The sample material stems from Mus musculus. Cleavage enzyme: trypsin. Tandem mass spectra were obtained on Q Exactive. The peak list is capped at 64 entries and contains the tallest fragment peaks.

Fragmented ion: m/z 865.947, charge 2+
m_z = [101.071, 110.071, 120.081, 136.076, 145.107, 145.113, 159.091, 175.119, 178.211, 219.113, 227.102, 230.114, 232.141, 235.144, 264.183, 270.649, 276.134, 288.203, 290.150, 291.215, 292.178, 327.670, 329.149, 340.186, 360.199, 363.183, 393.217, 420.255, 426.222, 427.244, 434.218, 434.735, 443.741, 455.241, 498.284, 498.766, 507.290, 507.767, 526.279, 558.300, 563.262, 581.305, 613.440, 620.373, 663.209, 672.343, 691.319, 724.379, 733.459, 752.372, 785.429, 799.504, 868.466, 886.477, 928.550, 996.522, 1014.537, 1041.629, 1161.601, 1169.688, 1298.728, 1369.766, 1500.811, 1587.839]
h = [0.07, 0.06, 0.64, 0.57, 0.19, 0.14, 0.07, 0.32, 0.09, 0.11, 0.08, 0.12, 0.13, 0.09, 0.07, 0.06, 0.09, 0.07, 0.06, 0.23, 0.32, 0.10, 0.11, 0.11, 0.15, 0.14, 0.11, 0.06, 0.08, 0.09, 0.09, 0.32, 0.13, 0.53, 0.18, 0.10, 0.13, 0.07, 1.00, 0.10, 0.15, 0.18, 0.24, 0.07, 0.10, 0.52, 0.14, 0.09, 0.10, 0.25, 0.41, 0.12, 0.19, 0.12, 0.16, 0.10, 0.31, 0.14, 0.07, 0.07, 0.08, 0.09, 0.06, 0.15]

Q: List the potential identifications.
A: (itraq4)-TNPTNITQFAAVYF, 99%

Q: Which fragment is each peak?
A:
101.07,imm(Q)
120.08,imm(F)
136.08,imm(Y)
290.15,int(FAA)
329.15,y2
360.20,b2
558.30,b4
672.34,b5
785.43,b6
868.47,b7-H2O
886.48,b7
996.52,b8-H2O
1014.54,b8
1161.60,b9

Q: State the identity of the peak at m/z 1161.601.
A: m/z 1161.601 = b9; the first 9 residues (TNPTNITQF), charge 1+.

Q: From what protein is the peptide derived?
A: Calcium-binding tyrosine phosphorylation-regulated protein (Cabyr, Q9D424), residues 28 to 41.

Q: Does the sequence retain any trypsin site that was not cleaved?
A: Missed sites: 0.

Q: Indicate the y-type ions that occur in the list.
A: y2.